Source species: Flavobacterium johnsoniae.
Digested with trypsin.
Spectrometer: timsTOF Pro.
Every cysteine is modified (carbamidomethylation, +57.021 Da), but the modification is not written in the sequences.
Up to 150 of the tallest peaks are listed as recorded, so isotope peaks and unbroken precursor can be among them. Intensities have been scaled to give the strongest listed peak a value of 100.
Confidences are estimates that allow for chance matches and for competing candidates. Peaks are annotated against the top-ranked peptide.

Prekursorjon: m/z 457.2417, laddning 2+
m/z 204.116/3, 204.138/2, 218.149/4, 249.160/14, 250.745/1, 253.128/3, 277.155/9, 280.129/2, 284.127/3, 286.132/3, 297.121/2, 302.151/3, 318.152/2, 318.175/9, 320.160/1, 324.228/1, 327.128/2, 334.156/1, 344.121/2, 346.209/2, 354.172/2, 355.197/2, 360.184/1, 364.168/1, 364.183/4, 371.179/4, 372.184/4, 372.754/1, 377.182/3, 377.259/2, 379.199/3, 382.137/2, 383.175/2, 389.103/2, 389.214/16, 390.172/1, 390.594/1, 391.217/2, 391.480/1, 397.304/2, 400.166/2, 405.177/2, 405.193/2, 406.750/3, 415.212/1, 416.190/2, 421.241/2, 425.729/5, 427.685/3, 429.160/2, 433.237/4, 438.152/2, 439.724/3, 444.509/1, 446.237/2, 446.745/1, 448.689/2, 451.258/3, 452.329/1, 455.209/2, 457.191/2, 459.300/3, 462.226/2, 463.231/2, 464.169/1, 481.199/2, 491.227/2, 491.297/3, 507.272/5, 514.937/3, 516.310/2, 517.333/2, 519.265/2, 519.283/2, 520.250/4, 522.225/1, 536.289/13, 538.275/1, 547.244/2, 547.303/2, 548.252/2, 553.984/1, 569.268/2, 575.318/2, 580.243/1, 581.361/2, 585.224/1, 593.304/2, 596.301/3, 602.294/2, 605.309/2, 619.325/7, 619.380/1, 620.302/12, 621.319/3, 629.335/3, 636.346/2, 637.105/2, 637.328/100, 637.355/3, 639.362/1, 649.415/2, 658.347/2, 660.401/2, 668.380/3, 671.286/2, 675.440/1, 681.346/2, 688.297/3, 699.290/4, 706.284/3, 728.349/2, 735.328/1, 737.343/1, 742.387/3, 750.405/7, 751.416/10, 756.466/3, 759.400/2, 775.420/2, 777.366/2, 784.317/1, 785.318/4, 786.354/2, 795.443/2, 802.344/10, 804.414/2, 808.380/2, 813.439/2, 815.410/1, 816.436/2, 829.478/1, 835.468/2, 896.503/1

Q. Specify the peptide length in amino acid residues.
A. Length: 8 residues.

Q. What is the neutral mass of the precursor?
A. 912.469 Da = 2 × (m/z − 1.00728).

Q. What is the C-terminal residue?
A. K (lysine).

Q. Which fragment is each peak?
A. 204.138 = y2+ +GK, 318.175 = y3+ +N, 389.214 = y4+ +A, 536.289 = y5+ +F, 637.328 = y6+ +T, 750.405 = y7+ +I, 277.155 = b2+ +YI, 596.301 = b5+ +TFA, 372.184 = y4-NH3+, 519.265 = y5-NH3+, 619.325 = y6-H2O+, 620.302 = y6-NH3+, 249.160 = a2+, 302.151 = internal-TFA-H2O, 320.160 = internal-TFA

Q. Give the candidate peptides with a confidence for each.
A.
#1 YITFANGK (confident)

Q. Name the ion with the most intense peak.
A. The peak at m/z 637.328 is assigned to y6+, which represents the last 6 residues (TFANGK), charge 1+.

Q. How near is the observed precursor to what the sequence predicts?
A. The error is -1.8 ppm, given a calculated m/z of 457.2425.